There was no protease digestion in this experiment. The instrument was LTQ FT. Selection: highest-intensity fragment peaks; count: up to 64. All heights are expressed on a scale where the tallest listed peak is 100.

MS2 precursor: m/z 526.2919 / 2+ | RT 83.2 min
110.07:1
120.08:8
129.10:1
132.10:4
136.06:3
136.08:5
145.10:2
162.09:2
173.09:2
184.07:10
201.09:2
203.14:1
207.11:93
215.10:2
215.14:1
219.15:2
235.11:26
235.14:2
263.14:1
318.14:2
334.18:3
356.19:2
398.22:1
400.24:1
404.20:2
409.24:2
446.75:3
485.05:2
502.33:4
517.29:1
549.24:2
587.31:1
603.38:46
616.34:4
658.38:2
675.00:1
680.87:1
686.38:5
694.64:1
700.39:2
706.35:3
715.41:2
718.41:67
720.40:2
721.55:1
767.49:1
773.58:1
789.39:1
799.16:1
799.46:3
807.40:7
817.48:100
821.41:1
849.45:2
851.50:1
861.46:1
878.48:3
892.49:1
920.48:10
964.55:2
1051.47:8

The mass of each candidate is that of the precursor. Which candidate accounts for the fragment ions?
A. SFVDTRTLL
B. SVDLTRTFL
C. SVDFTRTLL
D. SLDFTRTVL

A
How many b and y ions match? 13 for A, 3 for B, 8 for C and 4 for D.

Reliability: 99%
Assigned peaks:
817.48,y7
207.11,a2
718.41,y6
603.38,y5
235.11,b2
920.48,b8
120.08,Imm-F
807.40,b7
132.10,y1
502.33,y4
334.18,b3
799.46,y7-H2O
706.35,b6
700.39,y6-H2O
409.24,y7 2+
964.55,y8
404.20,b7 2+
215.10,int. VD
789.39,b7-H2O
517.29,precursor-H2O 2+
400.24,y7-H2O 2+
892.49,a8
215.14,int. TL